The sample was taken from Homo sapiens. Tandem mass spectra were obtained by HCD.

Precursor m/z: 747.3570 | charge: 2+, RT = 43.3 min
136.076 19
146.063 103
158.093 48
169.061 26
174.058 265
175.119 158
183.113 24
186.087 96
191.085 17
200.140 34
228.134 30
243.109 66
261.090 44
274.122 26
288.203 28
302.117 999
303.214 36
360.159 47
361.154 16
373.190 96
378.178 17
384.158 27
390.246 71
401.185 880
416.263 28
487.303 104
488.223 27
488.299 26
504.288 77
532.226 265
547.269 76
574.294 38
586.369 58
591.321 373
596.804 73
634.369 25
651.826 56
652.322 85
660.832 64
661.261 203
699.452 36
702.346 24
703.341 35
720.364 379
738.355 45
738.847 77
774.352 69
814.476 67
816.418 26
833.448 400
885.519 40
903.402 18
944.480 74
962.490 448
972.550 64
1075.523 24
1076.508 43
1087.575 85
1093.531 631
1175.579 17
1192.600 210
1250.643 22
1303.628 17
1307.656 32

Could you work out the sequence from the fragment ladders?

A neutral mass of 1492.699 Da follows from the precursor at m/z 747.3570 with charge 2+.

y series from the C-terminal end, starting value H2O + H+ (19.018):
y1 175.119: +156.101 = R
y2 303.214: +128.095 = K
y3 390.246: +87.032 = S
y4 504.288: +114.042 = N
y5 591.321: +87.033 = S
y6 720.364: +129.043 = E
y7 833.448: +113.084 = L/I
y8 962.490: +129.042 = E
y9 1093.531: +131.041 = M
y10 1192.600: +99.069 = V
From the last y ion to the whole peptide (MH+): 301.11 = a gap, perhaps D + W

Reading the b ions from the N-terminus, with a proton (1.007) as the start:
b1 174.058: +173.051 = M with the terminal +42.01
b2 302.117: +128.059 = Q
b3 401.185: +99.068 = V
b4 532.226: +131.041 = M
b6 774.352: +242.126 = a gap, perhaps E + L/I, or K + N
b7 903.402: +129.050 = E

The spectrum matches [+42.0106]-MQVMELESNSKR, whose calculated mass is 1492.701 Da. The ladders do not distinguish L from I.

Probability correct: 0.99
Annotation: 302.117: b(2); 401.185: b(3); 1093.531: y(9); 962.490: y(8); 833.448: y(7); 720.364: y(6); 591.321: y(5); 174.058: b(1); 532.226: b(4); 1192.600: y(10); 175.119: y(1); 146.063: a(1); 373.190: a(3); 652.322: y(11)-NH3²⁺; 738.847: prec-NH3²⁺; 504.288: y(4); 547.269: y(9)²⁺; 944.480: y(8)-H2O; 596.804: y(10)²⁺; 390.246: y(3); 774.352: b(6); 660.832: y(11)²⁺; 651.826: y(11)-H2O²⁺; 158.093: y(1)-NH3; 360.159: int VME; 738.355: prec-H2O²⁺; 261.090: int ME; 1076.508: y(9)-NH3; 574.294: y(5)-NH3; 303.214: y(2); 703.341: y(6)-NH3; 200.140: int QV-CO; 228.134: int QV; 384.158: b(3)-NH3; 816.418: y(7)-NH3; 274.122: a(2); 1075.523: y(9)-H2O; 702.346: y(6)-H2O; 903.402: b(7); 1175.579: y(10)-NH3; 1303.628: y(11)-NH3